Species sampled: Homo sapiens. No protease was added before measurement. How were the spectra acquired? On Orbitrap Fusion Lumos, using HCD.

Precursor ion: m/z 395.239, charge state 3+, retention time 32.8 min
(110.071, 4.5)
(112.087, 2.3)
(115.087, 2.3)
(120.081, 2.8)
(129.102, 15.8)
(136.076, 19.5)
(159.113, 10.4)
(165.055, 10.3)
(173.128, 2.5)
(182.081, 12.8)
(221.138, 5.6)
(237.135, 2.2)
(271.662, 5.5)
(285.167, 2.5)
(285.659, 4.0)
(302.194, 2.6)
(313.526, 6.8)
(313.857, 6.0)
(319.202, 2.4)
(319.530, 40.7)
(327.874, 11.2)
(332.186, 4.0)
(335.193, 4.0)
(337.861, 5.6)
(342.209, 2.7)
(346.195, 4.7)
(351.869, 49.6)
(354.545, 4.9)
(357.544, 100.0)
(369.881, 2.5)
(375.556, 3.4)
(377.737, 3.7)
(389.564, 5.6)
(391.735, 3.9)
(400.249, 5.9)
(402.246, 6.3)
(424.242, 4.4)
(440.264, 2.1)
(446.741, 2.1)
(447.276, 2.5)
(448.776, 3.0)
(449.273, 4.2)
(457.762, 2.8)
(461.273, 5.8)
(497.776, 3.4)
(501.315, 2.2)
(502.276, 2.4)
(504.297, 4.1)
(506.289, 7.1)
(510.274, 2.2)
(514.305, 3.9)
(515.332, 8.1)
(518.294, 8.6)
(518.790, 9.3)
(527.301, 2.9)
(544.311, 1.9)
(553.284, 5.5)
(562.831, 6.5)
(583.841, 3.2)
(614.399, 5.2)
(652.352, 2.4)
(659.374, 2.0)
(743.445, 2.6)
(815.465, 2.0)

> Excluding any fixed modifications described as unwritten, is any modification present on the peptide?
None to report.

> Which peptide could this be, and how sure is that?
RQREVLRNL
Match confidence: 0.99
Other possibilities: none in contention

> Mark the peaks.
112.087 R-NH3 immonium
221.138 b3^2+
285.167 b2
285.659 b4^2+
335.193 b5^2+
389.564 prec-NH3^3+
391.735 b6^2+
402.246 y3
424.242 b3-NH3
461.273 b7-NH3^2+
514.305 y8^2+
515.332 y4
518.294 b8-NH3^2+
553.284 b4-NH3
614.399 y5
652.352 b5-NH3
743.445 y6

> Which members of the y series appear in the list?
y3, y4, y5, y6 and y8.